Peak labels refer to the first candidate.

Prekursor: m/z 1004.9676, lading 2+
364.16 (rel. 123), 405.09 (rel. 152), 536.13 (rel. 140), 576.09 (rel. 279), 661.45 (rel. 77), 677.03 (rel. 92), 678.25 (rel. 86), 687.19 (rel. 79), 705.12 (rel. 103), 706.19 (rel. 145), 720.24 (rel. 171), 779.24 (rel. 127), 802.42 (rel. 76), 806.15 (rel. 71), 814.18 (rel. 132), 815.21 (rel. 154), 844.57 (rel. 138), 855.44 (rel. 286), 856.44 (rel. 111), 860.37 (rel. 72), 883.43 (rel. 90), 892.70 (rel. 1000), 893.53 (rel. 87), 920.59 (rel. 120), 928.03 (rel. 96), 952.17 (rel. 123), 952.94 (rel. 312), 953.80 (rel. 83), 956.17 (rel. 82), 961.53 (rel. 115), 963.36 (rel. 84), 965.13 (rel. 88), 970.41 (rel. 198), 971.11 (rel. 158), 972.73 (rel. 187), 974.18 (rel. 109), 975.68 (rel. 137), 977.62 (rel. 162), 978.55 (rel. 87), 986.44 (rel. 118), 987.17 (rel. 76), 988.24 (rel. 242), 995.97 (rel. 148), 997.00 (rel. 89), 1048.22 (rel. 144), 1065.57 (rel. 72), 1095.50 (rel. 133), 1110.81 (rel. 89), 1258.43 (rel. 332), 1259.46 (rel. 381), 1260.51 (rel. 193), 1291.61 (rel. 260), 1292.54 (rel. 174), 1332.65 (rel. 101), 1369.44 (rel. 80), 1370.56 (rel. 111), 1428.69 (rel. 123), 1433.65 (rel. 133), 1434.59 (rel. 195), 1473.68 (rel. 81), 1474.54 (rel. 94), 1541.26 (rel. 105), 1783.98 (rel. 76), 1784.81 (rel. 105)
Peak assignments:
mz,ion
364.16,y(3)
405.09,b(3)
536.13,b(4)
576.09,y(5)
814.18,y(7)
995.97,parent-H2O²⁺
1048.22,y(9)
1258.43,y(11)
1332.65,b(11)
1433.65,b(12)
1473.68,y(13)
Putative peptide: (cam)-AYLMSQPLAYHTPDC(cam)GK
Probability correct: 0.75
Not ruled out: none
Neutral mass: 2007.921 Da

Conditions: Enzyme: trypsin. Fragmented using CID. Fragment tolerance: 0.5 m/z.